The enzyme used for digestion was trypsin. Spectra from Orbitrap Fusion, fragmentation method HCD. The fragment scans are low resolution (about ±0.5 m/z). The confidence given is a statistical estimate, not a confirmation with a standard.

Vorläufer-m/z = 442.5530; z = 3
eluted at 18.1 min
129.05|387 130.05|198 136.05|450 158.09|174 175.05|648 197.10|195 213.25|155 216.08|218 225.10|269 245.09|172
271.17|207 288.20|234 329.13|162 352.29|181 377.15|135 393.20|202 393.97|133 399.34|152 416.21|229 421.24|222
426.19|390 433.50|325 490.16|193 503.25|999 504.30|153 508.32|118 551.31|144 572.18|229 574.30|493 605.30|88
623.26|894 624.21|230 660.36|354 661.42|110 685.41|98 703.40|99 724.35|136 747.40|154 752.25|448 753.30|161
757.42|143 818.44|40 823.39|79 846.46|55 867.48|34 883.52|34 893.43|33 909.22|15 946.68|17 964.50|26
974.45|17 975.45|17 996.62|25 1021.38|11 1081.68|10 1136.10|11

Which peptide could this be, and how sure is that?
RTYSDEASQLR (99%)

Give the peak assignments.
{"503.25": "y4", "623.26": "b5", "175.05": "y1", "574.30": "y5", "136.05": "imm. Y", "752.25": "b6", "129.05": "a1", "288.20": "y2", "624.21": "b5 M+1", "416.21": "y3", "421.24": "b3", "271.17": "y2-17", "393.20": "a3", "490.16": "b4-18", "352.29": "y6^2", "158.09": "y1-17", "753.30": "b6 M+1", "504.30": "y4 M+1", "377.15": "b6^2", "508.32": "b4", "703.40": "y6", "823.39": "b7", "818.44": "y7", "893.43": "b8-17"}